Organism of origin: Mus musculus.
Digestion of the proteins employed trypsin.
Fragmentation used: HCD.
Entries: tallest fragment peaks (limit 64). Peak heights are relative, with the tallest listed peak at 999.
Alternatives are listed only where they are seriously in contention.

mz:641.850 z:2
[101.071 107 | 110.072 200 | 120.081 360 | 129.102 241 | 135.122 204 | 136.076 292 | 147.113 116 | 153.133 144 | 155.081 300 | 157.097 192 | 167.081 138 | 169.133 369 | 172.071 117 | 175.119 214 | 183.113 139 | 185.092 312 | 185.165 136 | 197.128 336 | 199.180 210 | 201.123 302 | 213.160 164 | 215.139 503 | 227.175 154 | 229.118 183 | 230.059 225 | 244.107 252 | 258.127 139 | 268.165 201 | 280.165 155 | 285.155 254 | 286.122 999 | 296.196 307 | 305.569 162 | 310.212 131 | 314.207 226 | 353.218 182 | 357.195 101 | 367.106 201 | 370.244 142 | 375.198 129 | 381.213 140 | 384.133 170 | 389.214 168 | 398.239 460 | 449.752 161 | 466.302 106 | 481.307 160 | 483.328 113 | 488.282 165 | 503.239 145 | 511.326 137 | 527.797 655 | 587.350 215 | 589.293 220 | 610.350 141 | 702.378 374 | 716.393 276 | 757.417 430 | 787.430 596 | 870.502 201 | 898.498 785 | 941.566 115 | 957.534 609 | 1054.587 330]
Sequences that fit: {"LDPSIFESLQK[Label:13C(6)]": "99%"}
Modifications: a heavy SILAC label on K11; Bond coverage: 7 of 10; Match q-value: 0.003; Protein: RuvB-like 1 (Ruvbl1, P60122); Residues: 172-182; Precursor neutral mass: 1281.685 Da
Annotated peaks:
- y1, 153.13
- y4, 481.31
- y5, 610.35
- y6, 757.42
- y7, 870.50
- y8, 957.53
- y9, 1054.59
- y9²⁺, 527.80
- b2, 229.12
- y1-H2O, 135.12
- a2, 201.12
- immonium Q, 101.07
- immonium F, 120.08